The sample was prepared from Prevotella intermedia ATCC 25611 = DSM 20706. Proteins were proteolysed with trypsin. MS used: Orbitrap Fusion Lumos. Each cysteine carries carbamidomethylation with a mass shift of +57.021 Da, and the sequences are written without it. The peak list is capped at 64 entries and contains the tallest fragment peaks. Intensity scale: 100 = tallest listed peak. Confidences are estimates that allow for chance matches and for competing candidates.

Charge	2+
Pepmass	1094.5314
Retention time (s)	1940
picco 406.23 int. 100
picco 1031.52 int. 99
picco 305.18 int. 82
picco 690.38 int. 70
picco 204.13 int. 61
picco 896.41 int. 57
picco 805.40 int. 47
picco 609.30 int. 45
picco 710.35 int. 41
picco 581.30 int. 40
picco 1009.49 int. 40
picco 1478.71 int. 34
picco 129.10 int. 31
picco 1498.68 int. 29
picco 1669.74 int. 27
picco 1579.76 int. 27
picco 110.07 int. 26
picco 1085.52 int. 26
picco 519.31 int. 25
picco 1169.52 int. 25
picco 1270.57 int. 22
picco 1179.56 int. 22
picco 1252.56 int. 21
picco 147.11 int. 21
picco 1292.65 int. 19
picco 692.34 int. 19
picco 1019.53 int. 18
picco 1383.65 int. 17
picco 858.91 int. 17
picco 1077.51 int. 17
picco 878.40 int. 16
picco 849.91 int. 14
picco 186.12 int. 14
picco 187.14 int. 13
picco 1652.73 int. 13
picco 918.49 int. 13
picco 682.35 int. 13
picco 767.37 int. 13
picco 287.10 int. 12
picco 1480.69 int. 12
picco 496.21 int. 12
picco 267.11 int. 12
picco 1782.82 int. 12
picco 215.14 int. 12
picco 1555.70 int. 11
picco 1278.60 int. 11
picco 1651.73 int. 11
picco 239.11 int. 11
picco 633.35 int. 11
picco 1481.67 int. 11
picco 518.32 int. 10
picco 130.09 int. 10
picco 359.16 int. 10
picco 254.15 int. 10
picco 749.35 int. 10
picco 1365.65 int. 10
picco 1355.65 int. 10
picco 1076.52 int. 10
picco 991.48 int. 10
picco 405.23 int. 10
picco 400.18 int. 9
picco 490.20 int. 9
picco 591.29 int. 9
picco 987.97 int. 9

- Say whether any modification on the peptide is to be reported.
  No, none.

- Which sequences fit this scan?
  LTGAEHTGELCTIDGNITTGK [almost certain]

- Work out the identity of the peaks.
  Imm-H: 110.07
y1-H2O: 129.10
y1-NH3: 130.09
y1: 147.11
y2-H2O: 186.12
a2: 187.14
y2: 204.13
b2: 215.14
int. HT: 239.11
b3-H2O: 254.15
int. EH: 267.11
int. DGN: 287.10
y3: 305.18
int. TGAE: 359.16
int. IDGN: 400.18
y4: 406.23
int. CTID: 490.20
y5: 519.31
a6: 581.30
b6-H2O: 591.29
b6: 609.30
y6: 633.35
a7: 682.35
y7: 690.38
b13++: 692.34
b7: 710.35
b8-H2O: 749.35
b8: 767.37
y8: 805.40
y16-H2O++: 849.91
y16++: 858.91
b9-H2O: 878.40
b9: 896.41
y9: 918.49
b10-H2O: 991.48
b10: 1009.49
y10: 1019.53
parent-H2O++: 1085.52
b11: 1169.52
y11: 1179.56
b12-H2O: 1252.56
b12: 1270.57
y12: 1292.65
a13: 1355.65
b13-H2O: 1365.65
b13: 1383.65
y14: 1478.71
b14: 1498.68
b15: 1555.70
y15: 1579.76
b16-H2O: 1651.73
b16-NH3: 1652.73
b16: 1669.74
b17: 1782.82

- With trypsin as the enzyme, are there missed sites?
  Count: 0.

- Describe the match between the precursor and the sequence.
  Expected m/z 1094.5312; deviation +0.2 ppm.